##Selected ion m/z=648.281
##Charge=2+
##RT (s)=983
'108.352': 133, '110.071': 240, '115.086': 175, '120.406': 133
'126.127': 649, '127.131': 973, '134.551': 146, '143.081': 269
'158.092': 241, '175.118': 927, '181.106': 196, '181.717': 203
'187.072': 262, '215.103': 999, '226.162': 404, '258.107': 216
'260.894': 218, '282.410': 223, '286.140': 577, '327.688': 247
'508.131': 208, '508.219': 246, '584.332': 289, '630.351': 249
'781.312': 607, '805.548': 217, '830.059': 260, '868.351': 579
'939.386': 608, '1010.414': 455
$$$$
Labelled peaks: 115.086 (int. AA-CO); 143.081 (int. AA); 158.092 (y1-NH3); 175.118 (y1); 187.072 (int. DA); 215.103 (b2); 258.107 (int. DAA); 286.140 (b3); 508.219 (y4); 781.312 (y7); 868.351 (y8); 939.386 (y9); 1010.414 (y10)
Proposed peptide: VDAAASGSEMSDR
Confidence: very high
Modifications: none | Elemental formula: C49H82N16O23S | Calculated monoisotopic mass: 1294.5459 Da | Matched intensity: 55% | Bonds covered: 7 of 12 | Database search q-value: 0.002 | Protein: EF-hand domain-containing protein (KCV87_31565, A0AA45L5V1) | Residues: 40-52 | Taxon: Actinosynnema pretiosum | Residues whose order the peaks leave open: V1-D2, G7-E9, M10-D12

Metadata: The sample was obtained from Actinosynnema pretiosum. Mycelial lysate incubated with probe, UV 365 nm crosslinking, click to biotin-azide, streptavidin enrichment, on-bead trypsin digestion, TMT 126 (dead-YNE) / 127 (QG-YNE) labelling; nanoLC PepMap C18, Orbitrap Fusion Lumos. Conditions of this sample: strain: ATCC 31280; material: mycelium cell lysate; genotype: wild type; extract: photoaffinity probe pull-down, streptavidin enrichment; tmt mix: dead-YNE control probe (126) and QG-YNE AP-3 probe (127). Protease used: trypsin. Peptides were fragmented with HCD and the spectra were recorded on Orbitrap Fusion Lumos.